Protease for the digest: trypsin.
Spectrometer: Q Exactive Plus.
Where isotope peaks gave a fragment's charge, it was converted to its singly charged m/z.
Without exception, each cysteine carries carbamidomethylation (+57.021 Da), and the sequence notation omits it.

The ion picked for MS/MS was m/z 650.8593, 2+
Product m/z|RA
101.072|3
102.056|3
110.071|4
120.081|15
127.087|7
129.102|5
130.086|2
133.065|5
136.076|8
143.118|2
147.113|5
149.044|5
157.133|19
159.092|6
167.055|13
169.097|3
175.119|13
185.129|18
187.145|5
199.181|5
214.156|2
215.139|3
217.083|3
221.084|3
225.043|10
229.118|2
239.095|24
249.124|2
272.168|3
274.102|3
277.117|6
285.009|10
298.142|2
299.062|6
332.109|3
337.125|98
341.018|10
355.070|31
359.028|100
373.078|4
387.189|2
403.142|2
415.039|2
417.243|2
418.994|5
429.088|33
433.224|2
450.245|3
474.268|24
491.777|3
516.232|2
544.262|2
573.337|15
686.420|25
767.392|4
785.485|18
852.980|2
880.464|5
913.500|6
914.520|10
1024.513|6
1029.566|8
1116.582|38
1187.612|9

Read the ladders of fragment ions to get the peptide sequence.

Since the precursor at m/z 650.8593 has charge 2+, its neutral mass is 1299.704 Da.

y fragments, read from the C-terminus, starting with one water and one proton (19.018):
y1 175.119: +156.101 = R
y3 417.243: +242.124 = possibly E + L/I, or K + N (order not shown)
y4 474.268: +57.025 = G
y5 573.337: +99.069 = V
y6 686.420: +113.083 = L/I
y7 785.485: +99.065 = V
y8 914.520: +129.035 = E
y9 1029.566: +115.046 = D
y10 1116.582: +87.016 = S
y11 1187.612: +71.030 = A
Going from the last y ion to the whole peptide (MH+): 113.10 = L/I

b ions, from the N-terminus, starting at a proton (1.007):
b2 185.129: +184.122 = possibly A + L/I (order not shown)
b4 387.189: +202.060 = possibly A + M, or D + S (order not shown)
b5 516.232: +129.043 = E

Putting the steps together: LASDEVLVG<gap 242.124>R. This is not a full sequence. Leu and Ile weigh the same, so both are written L.

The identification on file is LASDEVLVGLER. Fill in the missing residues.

- LE: calculated 242.127, observed 242.124
The whole peptide comes to 1299.703 Da, against 1299.704 measured.

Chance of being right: 0.99
Assignments: {"y1": 175.119, "y3": 417.243, "y4": 474.268, "y5": 573.337, "y6": 686.420, "y7": 785.485, "y8": 914.520, "y9": 1029.566, "y10": 1116.582, "y11": 1187.612, "b2": 185.129, "b4": 387.189, "b5": 516.232, "a2": 157.133, "ASD internal": 274.102, "SDE internal": 332.109, "E immonium": 102.056}